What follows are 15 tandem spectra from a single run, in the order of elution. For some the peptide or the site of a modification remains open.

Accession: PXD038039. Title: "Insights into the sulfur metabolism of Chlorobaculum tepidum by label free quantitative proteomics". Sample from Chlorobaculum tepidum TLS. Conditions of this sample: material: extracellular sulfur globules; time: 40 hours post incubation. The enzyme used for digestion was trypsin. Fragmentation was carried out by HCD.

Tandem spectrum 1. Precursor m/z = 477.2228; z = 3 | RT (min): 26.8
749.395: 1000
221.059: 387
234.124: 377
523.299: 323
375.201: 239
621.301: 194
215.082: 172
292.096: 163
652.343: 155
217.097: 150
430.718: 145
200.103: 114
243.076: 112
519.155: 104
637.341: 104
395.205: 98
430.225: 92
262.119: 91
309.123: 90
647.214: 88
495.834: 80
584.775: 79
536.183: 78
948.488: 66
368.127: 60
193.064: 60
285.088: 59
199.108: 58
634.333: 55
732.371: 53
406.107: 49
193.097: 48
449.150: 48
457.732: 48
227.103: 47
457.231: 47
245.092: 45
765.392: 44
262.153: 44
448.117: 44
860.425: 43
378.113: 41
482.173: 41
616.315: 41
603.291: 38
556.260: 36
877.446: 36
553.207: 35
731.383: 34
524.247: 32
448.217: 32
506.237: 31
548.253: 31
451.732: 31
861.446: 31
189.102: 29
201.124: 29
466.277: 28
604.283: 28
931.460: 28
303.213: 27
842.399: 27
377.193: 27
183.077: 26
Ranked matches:
#1 NFGM[Dioxidation]AQPEGYRK | 90%
Chemical formula: C61H92N18O20S | Explained intensity: 68% | Taxon: Chlorobaculum tepidum
Matched peaks: y2 (303.213), y3 (466.277), y4 (523.299), y4++ (262.153), y5 (652.343), y6 (749.395), y6++ (375.201), y7 (877.446), y8 (948.488), y9++ (556.260), y10++ (584.775), b2 (262.119), b4 (482.173), b5 (553.207), y5-H2O (634.333), y6-H2O (731.383), y6-NH3 (732.371), y7-NH3 (860.425), y7-H2O++ (430.225), y7-NH3++ (430.718), y8-NH3 (931.460), b2-NH3 (245.092), b5-NH3 (536.183), a2 (234.124), GM[Dioxidation]-CO internal (193.064), PE-CO internal (199.108), AQ internal (200.103), GM[Dioxidation] internal (221.059), PE internal (227.103), GM[Dioxidation]A internal (292.096), FGM[Dioxidation] internal (368.127), GYR internal (377.193), EGYR internal (506.237), PEGYR internal (603.291)

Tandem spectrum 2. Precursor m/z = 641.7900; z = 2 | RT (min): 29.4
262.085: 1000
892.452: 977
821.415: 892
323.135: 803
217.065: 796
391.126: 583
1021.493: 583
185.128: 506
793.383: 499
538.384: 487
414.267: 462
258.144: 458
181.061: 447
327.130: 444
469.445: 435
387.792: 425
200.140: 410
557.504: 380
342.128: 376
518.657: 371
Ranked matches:
#1 M[Oxidation]NEANTW[Dioxidation]LQK | 35%
Matched peaks: y6 (821.415), y7 (892.452), y8 (1021.493), b2 (262.085), b3 (391.126), y2-NH3 (258.144), b3-CH4SO (327.130)

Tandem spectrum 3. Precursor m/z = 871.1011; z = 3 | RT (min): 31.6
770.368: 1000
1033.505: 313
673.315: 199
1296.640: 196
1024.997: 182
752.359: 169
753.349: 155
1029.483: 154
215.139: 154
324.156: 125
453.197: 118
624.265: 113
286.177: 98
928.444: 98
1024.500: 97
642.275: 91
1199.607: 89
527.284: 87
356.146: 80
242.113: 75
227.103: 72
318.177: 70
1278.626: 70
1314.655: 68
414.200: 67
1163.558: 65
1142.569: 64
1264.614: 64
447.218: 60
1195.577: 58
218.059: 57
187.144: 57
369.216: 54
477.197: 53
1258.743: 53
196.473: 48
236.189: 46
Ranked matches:
#1 TALTGTPPEEGNKTALTGTPPEEGNK isolated at M+1 | 90%
Chemical formula: C110H180N30O43 | Explained intensity: 80% | Taxon: Chlorobaculum tepidum
Matched peaks: y3 (318.177), y4 (447.218), y6 (673.315), y7 (770.368), y9 (928.444), y10 (1029.483), y11 (1142.569), y13 (1314.655), y20++ (1033.505), b3 (286.177), b13 (1296.640), y7-H2O (752.359), y20-H2O++ (1024.500), y20-NH3++ (1024.997), b4-H2O (369.216), b6-H2O (527.284), b13-H2O (1278.626), LT-CO internal (187.144), LT internal (215.139), PE internal (227.103), PPE internal (324.156), PEE internal (356.146), PPEE internal (453.197), PPEEGN internal (624.265)

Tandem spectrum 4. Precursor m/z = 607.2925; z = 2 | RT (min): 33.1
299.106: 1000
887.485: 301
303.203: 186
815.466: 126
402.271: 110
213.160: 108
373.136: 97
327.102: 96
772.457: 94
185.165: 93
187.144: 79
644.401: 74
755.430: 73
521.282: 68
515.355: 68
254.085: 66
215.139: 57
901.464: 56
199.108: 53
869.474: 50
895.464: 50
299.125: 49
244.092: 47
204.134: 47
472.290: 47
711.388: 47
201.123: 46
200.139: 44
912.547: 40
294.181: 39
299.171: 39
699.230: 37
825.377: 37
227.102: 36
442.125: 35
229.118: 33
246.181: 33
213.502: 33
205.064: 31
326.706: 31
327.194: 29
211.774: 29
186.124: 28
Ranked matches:
#1 M[Dioxidation]YDQEIVGVK | 85%
Chemical formula: C52H84N12O19S | Explained intensity: 67% | Taxon: Chlorobaculum tepidum
Matched peaks: y2 (246.181), y3 (303.203), y4 (402.271), y5 (515.355), y6 (644.401), y7 (772.457), y8 (887.485), b2 (327.102), b3 (442.125), b5 (699.230), y7-NH3 (755.430), y8-H2O (869.474), a2 (299.106), IV-CO internal (185.165), IV internal (213.160), DQ internal (244.092), DQE internal (373.136)

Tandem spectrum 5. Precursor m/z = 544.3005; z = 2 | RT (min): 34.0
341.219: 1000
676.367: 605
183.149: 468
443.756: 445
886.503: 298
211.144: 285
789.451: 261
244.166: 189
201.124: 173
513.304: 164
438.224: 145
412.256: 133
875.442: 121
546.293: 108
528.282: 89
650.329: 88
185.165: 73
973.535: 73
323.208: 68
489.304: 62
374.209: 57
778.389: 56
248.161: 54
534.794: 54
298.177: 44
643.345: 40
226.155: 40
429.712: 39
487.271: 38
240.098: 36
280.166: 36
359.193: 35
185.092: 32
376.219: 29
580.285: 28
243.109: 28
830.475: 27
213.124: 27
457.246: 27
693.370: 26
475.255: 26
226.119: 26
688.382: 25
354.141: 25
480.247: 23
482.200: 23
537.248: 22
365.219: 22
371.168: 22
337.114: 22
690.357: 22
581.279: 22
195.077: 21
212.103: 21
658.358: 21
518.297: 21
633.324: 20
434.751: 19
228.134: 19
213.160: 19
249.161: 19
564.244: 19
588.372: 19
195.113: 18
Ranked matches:
#1 VLPQLM[Dioxidation]QAR | 40%
Matched peaks: y4 (537.248), y5 (650.329), y6 (778.389), y7 (875.442), y7++ (438.224), b2 (213.160), y7-NH3++ (429.712), a2 (185.165)

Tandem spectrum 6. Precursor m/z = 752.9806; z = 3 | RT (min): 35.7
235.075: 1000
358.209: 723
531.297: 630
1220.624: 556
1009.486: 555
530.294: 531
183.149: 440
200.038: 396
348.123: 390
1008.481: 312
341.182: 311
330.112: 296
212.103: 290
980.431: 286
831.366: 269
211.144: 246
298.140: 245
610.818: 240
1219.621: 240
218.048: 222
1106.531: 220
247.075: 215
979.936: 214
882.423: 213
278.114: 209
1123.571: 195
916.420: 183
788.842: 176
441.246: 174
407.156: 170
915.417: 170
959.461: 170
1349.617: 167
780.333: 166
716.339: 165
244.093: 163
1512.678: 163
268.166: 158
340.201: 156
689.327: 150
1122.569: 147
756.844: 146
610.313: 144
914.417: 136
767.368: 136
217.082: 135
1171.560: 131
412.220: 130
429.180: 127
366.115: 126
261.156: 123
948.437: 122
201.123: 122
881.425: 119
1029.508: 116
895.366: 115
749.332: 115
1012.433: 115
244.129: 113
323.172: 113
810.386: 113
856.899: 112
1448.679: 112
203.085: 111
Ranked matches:
#1 SM[Oxidation]MDTVYNEFKDM[Dioxidation]QMPNK | 30%
#2 SM[Oxidation]MDTVYNEFKDMQM[Dioxidation]PNK | 10%
These differ only in where the modification sits.
Matched peaks (best match): y2 (261.156), y3 (358.209), y6 (780.333), y7 (895.366), y12++ (788.842), b2 (235.075), b3 (366.115), y2-NH3 (244.129), y3-H2O (340.201), y3-NH3 (341.182)

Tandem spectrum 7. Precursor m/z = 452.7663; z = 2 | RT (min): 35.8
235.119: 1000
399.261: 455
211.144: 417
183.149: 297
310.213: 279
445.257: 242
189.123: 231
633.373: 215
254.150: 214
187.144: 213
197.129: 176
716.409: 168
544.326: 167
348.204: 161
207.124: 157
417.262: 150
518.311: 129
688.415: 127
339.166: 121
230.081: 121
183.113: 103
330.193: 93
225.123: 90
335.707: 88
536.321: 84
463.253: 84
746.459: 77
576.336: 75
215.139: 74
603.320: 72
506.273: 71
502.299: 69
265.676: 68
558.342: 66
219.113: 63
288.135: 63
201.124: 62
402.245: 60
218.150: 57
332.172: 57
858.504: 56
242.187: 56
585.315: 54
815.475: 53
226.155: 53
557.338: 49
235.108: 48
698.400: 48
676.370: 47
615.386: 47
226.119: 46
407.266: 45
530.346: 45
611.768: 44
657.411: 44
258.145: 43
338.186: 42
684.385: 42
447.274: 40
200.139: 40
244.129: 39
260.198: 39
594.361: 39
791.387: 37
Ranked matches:
#1 GTIPHPIVA | 99%
Chemical formula: C42H69N11O11 | Explained intensity: 37% | Taxon: Chlorobaculum tepidum
Matched peaks: y2 (189.123), y4 (399.261), y5 (536.321), y6 (633.373), y7 (746.459), b5 (506.273), b6 (603.320), b7 (716.409), b8 (815.475), b3-H2O (254.150), b6-H2O (585.315), b7-H2O (698.400), a7 (688.415), PIV internal (310.213), PHP internal (332.172), IPH internal (348.204), IPHP internal (445.257), HPIV internal (447.274), PHPIV internal (544.326)

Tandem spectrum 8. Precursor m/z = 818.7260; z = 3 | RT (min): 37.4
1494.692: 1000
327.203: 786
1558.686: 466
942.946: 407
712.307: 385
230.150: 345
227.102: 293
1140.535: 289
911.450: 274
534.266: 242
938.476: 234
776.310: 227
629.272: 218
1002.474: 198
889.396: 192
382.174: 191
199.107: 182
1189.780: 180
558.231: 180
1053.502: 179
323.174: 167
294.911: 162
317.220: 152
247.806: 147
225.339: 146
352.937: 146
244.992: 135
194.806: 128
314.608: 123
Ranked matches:
#1 GGPSTGLPTKPEQSDLLM[Oxidation]AM[Dioxidation]YGR | 35%
Matched peaks: y4 (558.231), y5 (629.272), y6 (776.310), y7 (889.396), y8 (1002.474), y13 (1558.686), y16++ (942.946), b22++ (1140.535), y6-CH4SO (712.307), y8-CH4SO (938.476), y9-CH4SO (1053.502), y13-CH4SO (1494.692), b5-H2O (382.174), PTK internal (327.203)

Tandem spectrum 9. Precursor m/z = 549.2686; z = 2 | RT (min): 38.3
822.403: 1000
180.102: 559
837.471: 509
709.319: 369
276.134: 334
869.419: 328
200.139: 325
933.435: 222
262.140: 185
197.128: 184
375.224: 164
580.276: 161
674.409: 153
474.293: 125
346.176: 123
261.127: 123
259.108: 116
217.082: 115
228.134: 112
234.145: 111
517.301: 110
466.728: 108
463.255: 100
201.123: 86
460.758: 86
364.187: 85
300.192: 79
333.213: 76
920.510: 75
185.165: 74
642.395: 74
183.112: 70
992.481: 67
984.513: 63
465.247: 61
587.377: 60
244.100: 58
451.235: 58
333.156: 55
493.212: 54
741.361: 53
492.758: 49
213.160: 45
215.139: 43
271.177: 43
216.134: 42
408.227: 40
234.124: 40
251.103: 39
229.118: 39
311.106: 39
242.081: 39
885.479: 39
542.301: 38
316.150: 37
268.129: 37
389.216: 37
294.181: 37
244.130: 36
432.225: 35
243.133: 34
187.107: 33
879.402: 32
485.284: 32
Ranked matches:
#1 FQLEEM[Dioxidation]LR | 90%
Chemical formula: C47H76N12O16S | Explained intensity: 32% | Taxon: Chlorobaculum tepidum
Matched peaks: y3 (451.235), y4 (580.276), y5 (709.319), y6 (822.403), b2 (276.134), b3 (389.216), y2-NH3 (271.177), y7-NH3 (933.435), y7-H2O++ (466.728), b2-NH3 (259.108)

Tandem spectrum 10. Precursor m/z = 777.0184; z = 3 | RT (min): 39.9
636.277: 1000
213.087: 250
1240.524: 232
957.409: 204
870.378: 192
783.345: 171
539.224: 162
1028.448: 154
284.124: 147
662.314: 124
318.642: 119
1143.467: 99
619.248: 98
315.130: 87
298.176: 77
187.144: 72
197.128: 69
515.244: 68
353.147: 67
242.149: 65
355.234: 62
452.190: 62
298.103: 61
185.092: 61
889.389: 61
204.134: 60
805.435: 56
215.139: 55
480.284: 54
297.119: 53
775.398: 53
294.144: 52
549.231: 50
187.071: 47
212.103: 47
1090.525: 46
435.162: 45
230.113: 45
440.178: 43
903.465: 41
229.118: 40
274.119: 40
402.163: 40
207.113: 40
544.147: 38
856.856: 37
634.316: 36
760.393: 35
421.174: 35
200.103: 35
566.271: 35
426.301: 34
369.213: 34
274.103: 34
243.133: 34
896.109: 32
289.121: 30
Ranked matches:
#1 FSGEQLIQGEPDASSFPSGGM[Dioxidation]R | 85%
Chemical formula: C98H149N27O37S | Explained intensity: 74% | Taxon: Chlorobaculum tepidum
Matched peaks: y4 (452.190), y5 (539.224), y6 (636.277), y6++ (318.642), y7 (783.345), y8 (870.378), y9 (957.409), y10 (1028.448), y11 (1143.467), y12 (1240.524), b4 (421.174), b5 (549.231), b6 (662.314), b7 (775.398), b8 (903.465), y4-NH3 (435.162), y6-NH3 (619.248), b3-H2O (274.119), a2 (207.113), a6 (634.316), PS internal (185.092), GE internal (187.071), PD internal (213.087), QL internal (242.149), SGE internal (274.103), GEP internal (284.124), GEQ-H2O internal (297.119), GEQ internal (315.130), QLI internal (355.234), SGEQ internal (402.163)

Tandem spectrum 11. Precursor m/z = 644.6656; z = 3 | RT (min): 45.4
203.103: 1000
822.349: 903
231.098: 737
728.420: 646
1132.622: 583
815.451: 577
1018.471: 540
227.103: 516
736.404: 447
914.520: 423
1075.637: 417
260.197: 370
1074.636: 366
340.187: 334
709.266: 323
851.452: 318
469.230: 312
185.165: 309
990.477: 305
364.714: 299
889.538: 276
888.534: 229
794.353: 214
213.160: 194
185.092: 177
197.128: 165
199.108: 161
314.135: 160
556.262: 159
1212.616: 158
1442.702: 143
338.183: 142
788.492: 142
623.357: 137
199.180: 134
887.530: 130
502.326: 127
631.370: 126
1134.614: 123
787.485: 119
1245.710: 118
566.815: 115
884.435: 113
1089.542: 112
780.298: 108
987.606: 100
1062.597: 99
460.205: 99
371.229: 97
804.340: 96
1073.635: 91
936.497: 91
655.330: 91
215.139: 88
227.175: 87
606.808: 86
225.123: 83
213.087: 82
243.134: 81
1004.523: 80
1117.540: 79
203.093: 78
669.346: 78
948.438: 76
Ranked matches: not identified

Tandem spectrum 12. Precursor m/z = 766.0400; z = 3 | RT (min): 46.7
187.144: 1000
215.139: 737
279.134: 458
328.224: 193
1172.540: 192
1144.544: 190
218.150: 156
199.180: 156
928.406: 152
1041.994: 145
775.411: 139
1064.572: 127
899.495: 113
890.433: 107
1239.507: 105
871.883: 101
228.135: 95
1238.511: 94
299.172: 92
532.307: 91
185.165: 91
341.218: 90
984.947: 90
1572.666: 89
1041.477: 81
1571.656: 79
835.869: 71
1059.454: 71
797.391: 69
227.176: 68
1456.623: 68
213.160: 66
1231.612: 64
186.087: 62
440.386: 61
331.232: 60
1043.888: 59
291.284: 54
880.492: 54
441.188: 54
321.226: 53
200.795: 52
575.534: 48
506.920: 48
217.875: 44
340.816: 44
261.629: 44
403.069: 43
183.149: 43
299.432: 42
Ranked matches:
#1 TLLLNAVDSAQEEDGWSNLAK with a sodium ion in place of a proton (+21.982 Da); the site is not settled | 90%
Taxon: Chlorobaculum tepidum
Matched peaks: y2 (218.150), y3 (331.232), y5 (532.307), y7 (775.411), y8 (890.433), y9 (1041.477), y13 (1456.623), y14 (1571.656), y15++ (835.869), y17++ (928.406), y18++ (984.947), b2 (215.139), b3 (328.224), a2 (187.144), NA internal (186.087), LL-CO internal (199.180), LL internal (227.176), LN internal (228.135), LNA internal (299.172), LLN internal (341.218), y14 isotope (1572.666)

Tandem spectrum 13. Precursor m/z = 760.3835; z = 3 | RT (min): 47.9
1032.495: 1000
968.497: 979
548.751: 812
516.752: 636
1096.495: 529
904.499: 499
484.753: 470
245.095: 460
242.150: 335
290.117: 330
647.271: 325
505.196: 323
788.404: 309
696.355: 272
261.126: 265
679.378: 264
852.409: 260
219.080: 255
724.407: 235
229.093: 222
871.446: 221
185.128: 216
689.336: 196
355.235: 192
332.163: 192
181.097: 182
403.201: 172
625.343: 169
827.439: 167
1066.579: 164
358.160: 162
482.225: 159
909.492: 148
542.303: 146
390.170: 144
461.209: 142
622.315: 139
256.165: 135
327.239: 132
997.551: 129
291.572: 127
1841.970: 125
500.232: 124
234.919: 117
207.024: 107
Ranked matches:
#1 LAGLLNNMVASVPM[Oxidation]VM[Dioxidation]NAVMR | 25%
#2 LAGLLNNMVASVPM[Oxidation]VMNAVM[Dioxidation]R | 15%
These differ only in where the modification sits.
Matched peaks (best match): y7 (852.409), y9 (1096.495), y9++ (548.751), b2 (185.128), b3 (242.150), b4 (355.235), b8 (827.439), b10 (997.551), y9-CH4SO (1032.495), y9-CH4SO++ (516.752), b7-NH3 (679.378), b9-NH3 (909.492), b11-H2O (1066.579), a4 (327.239)

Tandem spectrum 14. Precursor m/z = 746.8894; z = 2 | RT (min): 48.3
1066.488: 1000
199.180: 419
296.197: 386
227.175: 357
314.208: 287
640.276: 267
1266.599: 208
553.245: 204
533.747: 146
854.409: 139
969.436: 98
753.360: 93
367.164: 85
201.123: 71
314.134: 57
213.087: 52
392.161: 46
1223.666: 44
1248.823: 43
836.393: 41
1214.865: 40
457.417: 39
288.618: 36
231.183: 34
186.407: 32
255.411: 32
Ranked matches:
#1 LLSLPDTLSWGM[Dioxidation]K | 85%
Chemical formula: C67H109N15O21S | Explained intensity: 92% | Taxon: Chlorobaculum tepidum
Matched peaks: y3 (367.164), y4 (553.245), y5 (640.276), y6 (753.360), y7 (854.409), y8 (969.436), y9 (1066.488), y9++ (533.747), y11 (1266.599), b2 (227.175), b3 (314.208), y7-H2O (836.393), b3-H2O (296.197), a2 (199.180), LS internal (201.123), PD internal (213.087), PDT internal (314.134)

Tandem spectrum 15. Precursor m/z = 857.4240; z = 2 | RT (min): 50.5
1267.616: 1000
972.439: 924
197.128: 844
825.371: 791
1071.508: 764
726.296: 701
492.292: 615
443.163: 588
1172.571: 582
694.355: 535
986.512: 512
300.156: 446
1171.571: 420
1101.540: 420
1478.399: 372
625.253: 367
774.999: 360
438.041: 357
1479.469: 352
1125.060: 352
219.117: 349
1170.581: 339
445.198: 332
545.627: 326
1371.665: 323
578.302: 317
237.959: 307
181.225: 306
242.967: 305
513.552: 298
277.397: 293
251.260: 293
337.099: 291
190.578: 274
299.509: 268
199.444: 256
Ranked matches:
#1 GLEFPVVFVTGM[Dioxidation]EEK | 85%
Chemical formula: C78H120N16O25S | Explained intensity: 33% | Taxon: Chlorobaculum tepidum
Matched peaks: y5 (625.253), y6 (726.296), y7 (825.371), y8 (972.439), y9 (1071.508), y10 (1170.581), y11 (1267.616), b3 (300.156)